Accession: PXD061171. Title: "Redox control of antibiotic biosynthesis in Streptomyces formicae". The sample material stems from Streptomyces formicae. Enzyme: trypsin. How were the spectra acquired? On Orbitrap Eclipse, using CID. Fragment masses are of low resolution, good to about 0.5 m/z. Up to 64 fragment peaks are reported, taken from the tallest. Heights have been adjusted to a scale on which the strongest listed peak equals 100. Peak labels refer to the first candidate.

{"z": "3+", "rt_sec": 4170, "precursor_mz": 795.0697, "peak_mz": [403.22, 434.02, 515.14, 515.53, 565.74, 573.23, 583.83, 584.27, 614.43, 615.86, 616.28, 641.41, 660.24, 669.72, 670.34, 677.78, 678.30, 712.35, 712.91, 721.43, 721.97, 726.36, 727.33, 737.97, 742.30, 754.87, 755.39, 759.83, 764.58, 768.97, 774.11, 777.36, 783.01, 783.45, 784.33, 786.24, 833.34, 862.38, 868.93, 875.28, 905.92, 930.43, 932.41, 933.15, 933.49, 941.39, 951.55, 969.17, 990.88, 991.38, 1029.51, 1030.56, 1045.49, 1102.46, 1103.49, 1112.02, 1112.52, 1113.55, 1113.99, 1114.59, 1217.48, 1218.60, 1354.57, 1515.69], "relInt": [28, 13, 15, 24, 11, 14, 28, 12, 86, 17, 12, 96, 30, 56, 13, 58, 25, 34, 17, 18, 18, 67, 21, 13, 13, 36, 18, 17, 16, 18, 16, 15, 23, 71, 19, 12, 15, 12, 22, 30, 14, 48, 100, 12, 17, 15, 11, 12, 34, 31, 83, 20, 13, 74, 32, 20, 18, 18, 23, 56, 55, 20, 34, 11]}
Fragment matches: 403.22 (y5) | 573.23 (y7 +AV) | 660.24 (y8 +S) | 875.28 (y10 +SQ) | 932.41 (y11 +G) | 1045.49 (y12 +L) | 1102.46 (y13 +G) | 1217.48 (y14 +D) | 1354.57 (y15 +H) | 677.78 (y15++) | 783.45 (b4) | 930.43 (b5 +F) | 1029.51 (b6 +V) | 583.83 (b7++ +H) | 641.41 (b8++ +D) | 669.72 (b9++ +G) | 726.36 (b10++ +L) | 754.87 (b11++ +G) | 862.38 (b13++ +SQ) | 905.92 (b14++ +S) | 941.39 (b15++ +A) | 990.88 (b16++ +V) | 784.33 (b4 iso1) | 1030.56 (b6 iso1) | 1103.49 (y13 iso1) | 1218.60 (y14 iso1)
Rank 1: [TMTpro]-TTFEFVHDGLGSQSAVGGGGR
Chance of being right: 99%
Chemical formula: C97[13C]7H160N28[15N]2O34; Theoretical neutral mass: 2382.1889 Da; Precursor error: -0.7 ppm; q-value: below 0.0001; Order not shown by the fragments: T1-E4, S12-Q13, G17-R21